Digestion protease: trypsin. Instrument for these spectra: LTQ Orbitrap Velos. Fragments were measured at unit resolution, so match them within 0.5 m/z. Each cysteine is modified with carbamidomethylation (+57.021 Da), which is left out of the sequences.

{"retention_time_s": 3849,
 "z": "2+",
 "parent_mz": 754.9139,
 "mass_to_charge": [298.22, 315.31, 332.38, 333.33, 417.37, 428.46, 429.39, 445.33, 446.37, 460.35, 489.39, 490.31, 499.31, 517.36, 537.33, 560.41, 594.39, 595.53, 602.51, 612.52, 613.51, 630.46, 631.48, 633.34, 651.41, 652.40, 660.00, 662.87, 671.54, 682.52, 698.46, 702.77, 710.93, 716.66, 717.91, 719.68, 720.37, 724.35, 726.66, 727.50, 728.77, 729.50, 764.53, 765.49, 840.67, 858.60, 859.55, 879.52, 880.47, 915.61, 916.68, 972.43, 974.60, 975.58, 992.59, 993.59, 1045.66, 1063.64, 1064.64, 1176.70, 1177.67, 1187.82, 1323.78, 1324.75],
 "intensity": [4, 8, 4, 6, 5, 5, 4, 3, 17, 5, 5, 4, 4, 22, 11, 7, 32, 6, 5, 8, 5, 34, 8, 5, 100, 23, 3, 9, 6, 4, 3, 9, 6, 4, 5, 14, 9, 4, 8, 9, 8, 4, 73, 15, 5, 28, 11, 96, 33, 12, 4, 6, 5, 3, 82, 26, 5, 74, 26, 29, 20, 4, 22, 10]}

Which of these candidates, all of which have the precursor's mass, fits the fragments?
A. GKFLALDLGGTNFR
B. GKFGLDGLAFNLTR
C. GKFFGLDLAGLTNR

A - GKFLALDLGGTNFR. Matches among the b and y ions: 19 for A, 8 for B and 10 for C.

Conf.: near certain
Marked peaks:
- 315.31: b3-H2O
- 333.33: b3
- 428.46: b4-H2O
- 446.37: b4
- 489.39: a5
- 499.31: b5-H2O
- 517.36: b5
- 537.33: y4
- 594.39: y5
- 595.53: y5 13C
- 602.51: a6
- 612.52: b6-H2O
- 630.46: b6
- 631.48: b6 13C
- 633.34: y6-H2O
- 651.41: y6
- 652.40: y6 13C
- 726.66: y13++
- 727.50: b7-H2O
- 764.53: y7
- 765.49: y7 13C
- 840.67: b8-H2O
- 858.60: b8
- 859.55: b8 13C
- 879.52: y8
- 880.47: y8 13C
- 915.61: b9
- 916.68: b9 13C
- 974.60: y9-H2O
- 992.59: y9
- 993.59: y9 13C
- 1063.64: y10
- 1064.64: y10 13C
- 1176.70: y11
- 1177.67: y11 13C
- 1187.82: b12
- 1323.78: y12
- 1324.75: y12 13C